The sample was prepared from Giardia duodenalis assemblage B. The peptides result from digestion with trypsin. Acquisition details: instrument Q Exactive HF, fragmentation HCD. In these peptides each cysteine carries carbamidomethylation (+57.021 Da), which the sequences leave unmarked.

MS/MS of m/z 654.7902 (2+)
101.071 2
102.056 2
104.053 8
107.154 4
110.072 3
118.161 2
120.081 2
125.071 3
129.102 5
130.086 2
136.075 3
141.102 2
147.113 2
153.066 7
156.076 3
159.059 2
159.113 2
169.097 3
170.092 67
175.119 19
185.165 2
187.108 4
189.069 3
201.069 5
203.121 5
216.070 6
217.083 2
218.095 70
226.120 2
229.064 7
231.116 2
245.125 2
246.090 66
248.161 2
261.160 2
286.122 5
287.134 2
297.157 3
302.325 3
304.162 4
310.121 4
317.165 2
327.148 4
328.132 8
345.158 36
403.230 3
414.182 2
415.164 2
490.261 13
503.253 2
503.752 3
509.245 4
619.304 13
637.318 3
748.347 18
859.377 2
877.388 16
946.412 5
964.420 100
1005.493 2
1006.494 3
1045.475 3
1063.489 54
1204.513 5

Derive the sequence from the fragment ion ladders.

Neutral mass 1307.566 Da (precursor m/z 654.7902, 2+).

y series from the C-terminal end, starting value H2O + H+ (19.018):
y1 175.119: +156.101 = R
y2 304.162: +129.043 = E
y3 403.230: +99.068 = V
y4 490.261: +87.031 = S
y5 619.304: +129.043 = E
y6 748.347: +129.043 = E
y7 877.388: +129.041 = E
y8 964.420: +87.032 = S
y9 1063.489: +99.069 = V
From the last y ion to the intact peptide (MH+): 245.08 = a gap (could be M + N, in either order)

The b ions, taken from the N-terminus, build up from a proton (1.007):
b2 246.090: +245.083 = a gap (could be M + N, in either order)
b3 345.158: +99.068 = V

That gives [245.083]VSEEESVER; these steps do not settle the rest.

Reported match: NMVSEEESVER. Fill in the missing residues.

245.083 Da is NM, whose residues add up to 245.083.
The whole peptide comes to 1307.566 Da, against 1307.566 measured.

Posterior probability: 0.99
Peak labels: y8 at 964.42, a2 at 218.10, b2 at 246.09, y9 at 1063.49, b3 at 345.16, y1 at 175.12, y6 at 748.35, y7 at 877.39, y5 at 619.30, y4 at 490.26, b3-NH3 at 328.13, imm M at 104.05, b2-NH3 at 229.06, y8-H2O at 946.41, int(MV-CO) at 203.12, int(VS) at 187.11, y2 at 304.16, b3-H2O at 327.15, int(VS-H2O) at 169.10, y9-H2O at 1045.48, y3 at 403.23, int(SE) at 217.08, y2-NH3 at 287.13, imm E at 102.06, b4-H2O at 414.18, b4-NH3 at 415.16, y7-H2O at 859.38, int(VS-CO) at 159.11, a3 at 317.17, int(MV) at 231.12